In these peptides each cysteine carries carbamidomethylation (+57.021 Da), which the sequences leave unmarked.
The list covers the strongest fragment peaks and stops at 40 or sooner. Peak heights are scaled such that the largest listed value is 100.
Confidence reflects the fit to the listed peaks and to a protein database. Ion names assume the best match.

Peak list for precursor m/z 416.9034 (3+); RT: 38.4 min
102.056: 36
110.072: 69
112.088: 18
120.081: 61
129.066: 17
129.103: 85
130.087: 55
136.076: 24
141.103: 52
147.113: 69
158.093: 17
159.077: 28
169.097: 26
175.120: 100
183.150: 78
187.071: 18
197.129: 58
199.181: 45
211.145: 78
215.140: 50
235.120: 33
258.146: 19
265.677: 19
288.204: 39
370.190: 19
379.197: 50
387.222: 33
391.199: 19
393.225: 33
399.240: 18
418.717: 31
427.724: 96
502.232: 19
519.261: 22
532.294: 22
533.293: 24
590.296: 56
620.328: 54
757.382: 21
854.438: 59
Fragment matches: y1 +K 147.113 | y5 533.293 | y6 +S 620.328 | y7 +H 757.382 | y7(2+) 379.197 | y8 +P 854.438 | y8(2+) 427.724 | y11(3+) +PII 393.225 | b2 +AP 169.097 | b8(2+) 387.222 | y1-H2O 129.103 | y1-NH3 130.087 | y2-H2O 258.146 | y7-H2O(2+) 370.190 | y8-H2O(2+) 418.717 | y10-NH3(2+) 532.294 | a2 141.103 | internal PI-CO 183.150 | internal PI 211.145 | internal PH 235.120 | E immonium 102.056 | H immonium 110.072
Peptide call: APIIPHSGSIEK (confident, 99%)
Monoisotopic mass: 1247.6874 Da | Precursor error: +0.8 ppm | Share of listed intensity explained: 62% | Bonds covered: 8 of 11 | Source protein: Zinc finger protein 830 (ZNF830, Q96NB3) | Position in protein: 217-228 | Precursor neutral mass: 1247.688 Da | Order not shown by the fragments: S9-E11

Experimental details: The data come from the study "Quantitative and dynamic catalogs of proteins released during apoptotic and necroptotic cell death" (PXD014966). The sample derives from Homo sapiens. Conditions of this sample: time: 7 h; method: label-free. The peptides result from digestion with trypsin. Acquired with HCD fragmentation.